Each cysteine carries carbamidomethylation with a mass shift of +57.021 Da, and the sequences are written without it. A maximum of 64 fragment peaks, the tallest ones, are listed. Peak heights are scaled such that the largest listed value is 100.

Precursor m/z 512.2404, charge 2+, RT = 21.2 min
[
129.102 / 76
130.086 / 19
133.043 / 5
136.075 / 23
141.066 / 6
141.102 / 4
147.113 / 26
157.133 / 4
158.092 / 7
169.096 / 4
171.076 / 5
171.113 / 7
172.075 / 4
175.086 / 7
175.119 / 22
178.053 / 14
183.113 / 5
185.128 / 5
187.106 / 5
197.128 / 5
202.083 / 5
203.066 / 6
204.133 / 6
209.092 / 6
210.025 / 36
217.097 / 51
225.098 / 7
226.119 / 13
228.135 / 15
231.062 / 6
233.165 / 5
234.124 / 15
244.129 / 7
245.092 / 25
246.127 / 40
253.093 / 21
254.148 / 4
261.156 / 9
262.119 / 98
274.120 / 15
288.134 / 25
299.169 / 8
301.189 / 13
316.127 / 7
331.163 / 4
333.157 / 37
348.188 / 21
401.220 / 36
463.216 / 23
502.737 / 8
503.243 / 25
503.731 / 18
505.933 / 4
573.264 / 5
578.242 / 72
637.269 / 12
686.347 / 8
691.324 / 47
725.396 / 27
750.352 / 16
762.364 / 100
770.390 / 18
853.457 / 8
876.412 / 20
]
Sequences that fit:
* FNALDDSNK: 99%
Elemental formula: C43H66N12O17; Calculated mass: 1022.4669 Da; Precursor mass error: -0.6 ppm; Explained intensity: 54%; Bonds covered: 8 of 8; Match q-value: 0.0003; Protein: Transportin (tnpo, Q55CQ7); Position in protein: 607-615; Precursor neutral mass: 1022.466 Da
Explained peaks:
[
129.102 / 76 <y1-H2O>
130.086 / 19 <y1-NH3>
133.043 / 5 <none>
136.075 / 23 <none>
141.066 / 6 <none>
141.102 / 4 <none>
147.113 / 26 <y1>
157.133 / 4 <internal AL-CO>
158.092 / 7 <none>
169.096 / 4 <none>
171.076 / 5 <none>
171.113 / 7 <none>
172.075 / 4 <none>
175.086 / 7 <none>
175.119 / 22 <none>
178.053 / 14 <none>
183.113 / 5 <none>
185.128 / 5 <internal AL>
187.106 / 5 <none>
197.128 / 5 <none>
202.083 / 5 <internal SN>
203.066 / 6 <internal DS>
204.133 / 6 <none>
209.092 / 6 <none>
210.025 / 36 <none>
217.097 / 51 <none>
225.098 / 7 <none>
226.119 / 13 <none>
228.135 / 15 <none>
231.062 / 6 <internal DD>
233.165 / 5 <none>
234.124 / 15 <a2>
244.129 / 7 <y2-NH3>
245.092 / 25 <b2-NH3>
246.127 / 40 <none>
253.093 / 21 <none>
254.148 / 4 <none>
261.156 / 9 <y2>
262.119 / 98 <b2>
274.120 / 15 <none>
288.134 / 25 <none>
299.169 / 8 <internal NAL>
301.189 / 13 <none>
316.127 / 7 <b3-NH3>
331.163 / 4 <y3-NH3>
333.157 / 37 <b3>
348.188 / 21 <y3>
401.220 / 36 <none>
463.216 / 23 <y4>
502.737 / 8 <none>
503.243 / 25 <none>
503.731 / 18 <parent-NH3²⁺>
505.933 / 4 <none>
573.264 / 5 <none>
578.242 / 72 <y5>
637.269 / 12 <none>
686.347 / 8 <none>
691.324 / 47 <y6>
725.396 / 27 <none>
750.352 / 16 <none>
762.364 / 100 <y7>
770.390 / 18 <none>
853.457 / 8 <none>
876.412 / 20 <y8>
]

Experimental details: Species of origin: Dictyostelium discoideum. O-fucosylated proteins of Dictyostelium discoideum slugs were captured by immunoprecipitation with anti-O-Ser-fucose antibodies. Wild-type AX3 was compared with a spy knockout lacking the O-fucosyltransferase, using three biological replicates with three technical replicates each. The proteins underwent trypsin digestion. The measurements used Q Exactive Plus as the mass spectrometer and HCD for fragmentation.